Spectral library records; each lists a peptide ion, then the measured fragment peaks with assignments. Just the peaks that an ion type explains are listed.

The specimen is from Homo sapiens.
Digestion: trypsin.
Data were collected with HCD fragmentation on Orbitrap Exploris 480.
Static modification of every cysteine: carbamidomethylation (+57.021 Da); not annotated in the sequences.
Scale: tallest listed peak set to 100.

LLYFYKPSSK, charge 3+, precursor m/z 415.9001
130.086 | 32 <y1-NH3>
136.076 | 100 <imm. Y>
147.113 | 56 <y1>
199.181 | 73 <a2>
227.176 | 22 <b2>
234.145 | 17 <y2>
418.230 | 62 <y4>
428.734 | 20 <y7++>
510.265 | 23 <y8++>
546.326 | 18 <y5>
709.389 | 44 <y6>
856.458 | 37 <y7>
Certainty: almost certain, 99%

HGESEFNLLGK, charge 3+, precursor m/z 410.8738
129.102 | 55 <y1-H2O>
130.086 | 34 <y1-NH3>
147.113 | 70 <y1>
186.124 | 18 <y2-H2O>
195.088 | 34 <b2>
204.135 | 100 <y2>
306.120 | 16 <b3-H2O>
317.219 | 66 <y3>
324.132 | 30 <b3>
375.201 | 13 <internal-FNL>
393.152 | 41 <b4-H2O>
430.304 | 31 <y4>
512.212 | 13 <a5>
522.191 | 32 <b5-H2O>
527.322 | 19 <y5-NH3>
540.206 | 88 <b5>
544.347 | 37 <y5>
669.261 | 11 <b6-H2O>
674.390 | 11 <y6-NH3>
687.273 | 25 <b6>
691.417 | 23 <y6>
801.315 | 26 <b7>
Certainty: almost certain, 99%

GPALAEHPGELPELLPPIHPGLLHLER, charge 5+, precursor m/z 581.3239
226.119 | 11 <b3>
227.102 | 15 <internal-PE>
251.150 | 2 <internal-IH>
277.656 | 2 <y4++>
308.198 | 4 <internal-LPP>
311.208 | 5 <a4>
339.204 | 3 <b4>
340.187 | 10 <internal-ELP>
397.211 | 3 <internal-PGEL>
427.921 | 4 <y11+++>
445.257 | 10 <internal-PPIH>
460.271 | 33 <y12+++>
467.779 | 9 <y8++>
480.233 | 4 <b10++>
527.306 | 3 <y9-H2O++>
536.309 | 7 <y9++>
537.278 | 5 <y4-NH3>
554.304 | 4 <y4>
585.301 | 4 <b12++>
641.379 | 18 <y11++>
649.824 | 17 <b13++>
667.388 | 3 <y5>
676.342 | 4 <b7>
681.396 | 3 <y12-NH3++>
689.902 | 100 <y12++>
706.365 | 7 <b14++>
746.445 | 4 <y13++>
837.497 | 3 <y7>
934.549 | 28 <y8>
959.453 | 6 <b10>
1071.619 | 4 <y9>
1072.548 | 19 <b11>
1281.743 | 3 <y11>
1298.641 | 10 <b13>
Certainty: almost certain, 99%